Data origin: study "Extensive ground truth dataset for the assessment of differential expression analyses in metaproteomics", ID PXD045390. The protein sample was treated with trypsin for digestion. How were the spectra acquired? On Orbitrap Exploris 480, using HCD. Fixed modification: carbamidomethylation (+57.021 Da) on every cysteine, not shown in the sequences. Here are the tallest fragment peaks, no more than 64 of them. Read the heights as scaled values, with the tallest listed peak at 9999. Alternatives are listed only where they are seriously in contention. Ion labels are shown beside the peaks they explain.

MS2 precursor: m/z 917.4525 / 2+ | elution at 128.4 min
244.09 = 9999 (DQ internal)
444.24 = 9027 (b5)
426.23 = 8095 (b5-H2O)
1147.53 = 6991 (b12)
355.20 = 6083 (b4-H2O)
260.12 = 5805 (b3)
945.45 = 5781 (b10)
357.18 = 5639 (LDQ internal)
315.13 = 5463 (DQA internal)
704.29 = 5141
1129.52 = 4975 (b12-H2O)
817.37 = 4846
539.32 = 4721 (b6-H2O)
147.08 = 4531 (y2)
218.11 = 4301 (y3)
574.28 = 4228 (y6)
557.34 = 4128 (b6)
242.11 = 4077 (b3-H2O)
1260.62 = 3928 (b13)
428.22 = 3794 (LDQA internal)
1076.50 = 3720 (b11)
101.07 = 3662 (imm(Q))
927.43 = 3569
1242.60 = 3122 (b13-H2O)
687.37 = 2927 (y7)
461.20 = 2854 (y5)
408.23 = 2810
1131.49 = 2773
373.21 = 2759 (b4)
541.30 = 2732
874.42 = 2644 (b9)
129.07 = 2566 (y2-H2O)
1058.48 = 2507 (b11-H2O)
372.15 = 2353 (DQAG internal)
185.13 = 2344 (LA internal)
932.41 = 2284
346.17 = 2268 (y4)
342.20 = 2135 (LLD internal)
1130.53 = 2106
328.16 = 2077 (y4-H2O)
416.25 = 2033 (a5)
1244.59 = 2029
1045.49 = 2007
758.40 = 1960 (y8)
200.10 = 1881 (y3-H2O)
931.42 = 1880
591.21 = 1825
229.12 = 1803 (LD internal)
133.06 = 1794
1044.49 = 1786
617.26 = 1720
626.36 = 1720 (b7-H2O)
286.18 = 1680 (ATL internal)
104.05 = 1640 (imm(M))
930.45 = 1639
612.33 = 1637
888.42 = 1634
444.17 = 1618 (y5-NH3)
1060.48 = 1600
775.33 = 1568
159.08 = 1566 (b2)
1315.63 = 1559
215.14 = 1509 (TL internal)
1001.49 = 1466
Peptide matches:
- SATLALSDDAMALLDQAGA, 99%
PTMs: none
Calculated mass: 1832.8826 Da
Error: +4.3 ppm
Intensity explained: 76%
Cleavages seen: 14 of 18
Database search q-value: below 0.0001
Order not shown by the fragments: S1-A2, S7-D9, G18-A19